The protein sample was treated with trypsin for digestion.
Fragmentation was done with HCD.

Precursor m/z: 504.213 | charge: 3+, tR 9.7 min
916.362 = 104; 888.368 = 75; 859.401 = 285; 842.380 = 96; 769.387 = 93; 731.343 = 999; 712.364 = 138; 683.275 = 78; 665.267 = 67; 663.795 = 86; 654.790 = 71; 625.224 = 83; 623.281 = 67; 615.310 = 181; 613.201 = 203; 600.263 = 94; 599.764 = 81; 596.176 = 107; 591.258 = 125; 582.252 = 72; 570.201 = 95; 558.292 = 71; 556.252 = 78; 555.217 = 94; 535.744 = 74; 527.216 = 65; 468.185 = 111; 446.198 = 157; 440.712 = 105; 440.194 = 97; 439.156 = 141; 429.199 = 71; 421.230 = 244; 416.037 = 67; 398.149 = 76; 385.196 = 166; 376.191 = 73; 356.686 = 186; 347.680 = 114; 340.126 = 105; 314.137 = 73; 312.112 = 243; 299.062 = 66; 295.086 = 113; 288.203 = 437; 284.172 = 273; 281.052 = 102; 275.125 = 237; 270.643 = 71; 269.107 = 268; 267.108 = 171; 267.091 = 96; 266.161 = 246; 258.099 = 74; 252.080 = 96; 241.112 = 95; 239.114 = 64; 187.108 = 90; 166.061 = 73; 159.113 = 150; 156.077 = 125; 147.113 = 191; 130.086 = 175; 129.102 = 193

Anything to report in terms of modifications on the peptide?
Yes. The peptide carries the following: carbamylation on the N-terminus.

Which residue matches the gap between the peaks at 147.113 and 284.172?
For a gap of 137.059, the match is histidine (H), with residue mass 137.059.

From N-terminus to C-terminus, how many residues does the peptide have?
13 residues.

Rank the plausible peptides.
[Carbamyl]-MHEGDEGPGHHHK, 99%

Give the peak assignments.
284.172 y2; 266.161 y2-H2O; 421.230 y3; 312.112 b2; 613.201 b5; 129.102 y1-H2O; 147.113 y1; 356.686 y6 2+; 615.310 y5; 130.086 y1-NH3; 385.196 y7 2+; 446.198 y12 3+; 439.156 internal HEGD; 712.364 y6; 591.258 y11-H2O 2+; 440.712 y8-H2O 2+; 600.263 y11 2+; 769.387 y7; 535.744 y10 2+; 558.292 y4; 429.199 internal PGHH